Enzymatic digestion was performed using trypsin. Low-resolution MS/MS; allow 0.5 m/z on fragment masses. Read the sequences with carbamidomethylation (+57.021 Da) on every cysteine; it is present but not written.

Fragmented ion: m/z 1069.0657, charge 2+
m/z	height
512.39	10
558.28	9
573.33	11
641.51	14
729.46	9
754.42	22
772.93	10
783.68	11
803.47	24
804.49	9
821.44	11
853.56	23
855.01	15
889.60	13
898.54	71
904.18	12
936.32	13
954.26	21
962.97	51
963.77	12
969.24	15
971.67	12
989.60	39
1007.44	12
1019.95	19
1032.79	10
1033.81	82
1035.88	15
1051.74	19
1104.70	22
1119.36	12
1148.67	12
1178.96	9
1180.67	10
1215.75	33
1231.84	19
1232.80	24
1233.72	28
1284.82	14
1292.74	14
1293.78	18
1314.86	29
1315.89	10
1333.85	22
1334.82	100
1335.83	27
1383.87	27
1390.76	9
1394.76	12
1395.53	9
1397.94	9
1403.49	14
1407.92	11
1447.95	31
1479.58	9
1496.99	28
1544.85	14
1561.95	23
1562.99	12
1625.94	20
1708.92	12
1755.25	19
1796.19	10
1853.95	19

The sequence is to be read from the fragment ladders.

The precursor at m/z 1069.0657 with charge 2+ has a neutral mass of 2136.117 Da.

y-ion ladder, read starting at the C-terminus, from H2O plus a proton (19.018):
y? 512.39: +493.37 = residues not identified by this step
y? 641.51: +129.12 = E
y? 754.42: +112.91 = L/I
y? 853.56: +99.14 = V
y? 989.60: +136.04 = residues not identified by this step
y? 1104.70: +115.10 = D
y? 1233.72: +129.02 = E
y? 1334.82: +101.10 = T
y? 1447.95: +113.13 = L/I
y? 1561.95: +114.00 = N
y? 1708.92: +146.97 = F
y? 1796.19: +87.27 = S
Final y -> MH+: 340.93 = residues not identified by this step

b series from the N-terminal end, starting value H+ (1.007):
b? 803.47: +802.46 = residues not identified by this step
b? 1033.81: +230.34 = a mass that would fit D + D, or E + T, or M + V
b? 1148.67: +114.86 = D
b? 1284.82: +136.15 = residues not identified by this step
b? 1383.87: +99.05 = V
b? 1496.99: +113.12 = L/I
b? 1625.94: +128.95 = E
b? 1853.95: +228.01 = a mass that would fit D + L/I, or E + V, or M + P, or N + N
Spacing between the final b ion and MH+ minus water: 265.16 = a mass that would fit H + K/Q

That gives {340.93}SFNLTED{136.15}VLE{228.01}{265.16}; these steps do not settle the rest. L = Leu or Ile.

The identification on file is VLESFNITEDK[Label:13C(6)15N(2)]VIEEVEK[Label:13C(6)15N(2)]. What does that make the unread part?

The gap of 340.93 is VLE, calculated 341.195.
The gap of 136.15 is K[Label:13C(6)15N(2)], calculated 136.109.
The gap of 228.01 is EV, calculated 228.111.
The gap of 265.16 is EK[Label:13C(6)15N(2)], calculated 265.152.
The whole peptide comes to 2136.117 Da, against 2136.117 measured.

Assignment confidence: 0.99
Annotated peaks:
512.39	y(4)
558.28	b(5)-18
641.51	y(5)
754.42	y(6)
803.47	b(7)
804.49	b(7) isotope
853.56	y(7)
855.01	y(14)(2+)
898.54	y(15)(2+)
962.97	y(16)(2+)
971.67	y(8)-18
989.60	y(8)
1019.95	y(17)(2+)
1033.81	b(9)
1104.70	y(9)
1148.67	b(10)
1233.72	y(10)
1284.82	b(11)
1334.82	y(11)
1335.83	y(11) isotope
1383.87	b(12)
1447.95	y(12)
1496.99	b(13)
1544.85	y(13)-17
1561.95	y(13)
1562.99	y(13) isotope
1625.94	b(14)
1708.92	y(14)
1796.19	y(15)
1853.95	b(16)